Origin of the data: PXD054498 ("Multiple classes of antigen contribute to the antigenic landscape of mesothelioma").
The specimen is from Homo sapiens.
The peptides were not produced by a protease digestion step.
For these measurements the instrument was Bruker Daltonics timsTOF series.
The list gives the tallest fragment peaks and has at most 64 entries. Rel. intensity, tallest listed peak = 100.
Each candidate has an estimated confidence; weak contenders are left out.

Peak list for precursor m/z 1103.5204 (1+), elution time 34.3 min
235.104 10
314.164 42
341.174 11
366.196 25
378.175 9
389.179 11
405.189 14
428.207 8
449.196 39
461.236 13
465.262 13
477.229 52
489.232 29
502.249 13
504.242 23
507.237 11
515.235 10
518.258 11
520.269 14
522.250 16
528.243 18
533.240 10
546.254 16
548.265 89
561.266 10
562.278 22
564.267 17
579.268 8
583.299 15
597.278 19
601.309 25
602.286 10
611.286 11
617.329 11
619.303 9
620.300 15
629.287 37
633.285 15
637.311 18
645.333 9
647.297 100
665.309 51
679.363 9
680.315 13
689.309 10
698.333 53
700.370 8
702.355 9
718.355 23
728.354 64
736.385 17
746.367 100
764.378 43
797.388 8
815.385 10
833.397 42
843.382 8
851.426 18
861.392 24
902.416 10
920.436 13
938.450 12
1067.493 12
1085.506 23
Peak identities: y6 (597.278), y7 +T (698.333), y8 +Y (861.392), b4 (507.237), b5 +G (564.267), b6 +T (665.309), b7 +V (764.378), b8 +S (851.426), b9 +S (938.450), y2-H2O (235.104), y5-H2O (522.250), y6-H2O (579.268), y7-H2O (680.315), y8-H2O (843.382), b5-H2O (546.254), b6-H2O (647.297), b7-H2O (746.367), b8-H2O (833.397), b9-H2O (920.436), a6 (637.311), a7 (736.385), p-H2O (1085.506)
Shortlist:
  ELYTGTVSSF (very high, 99%)
Chemical formula: C50H74N10O18 | Matched intensity: 44% | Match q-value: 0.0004 | Organism: Homo sapiens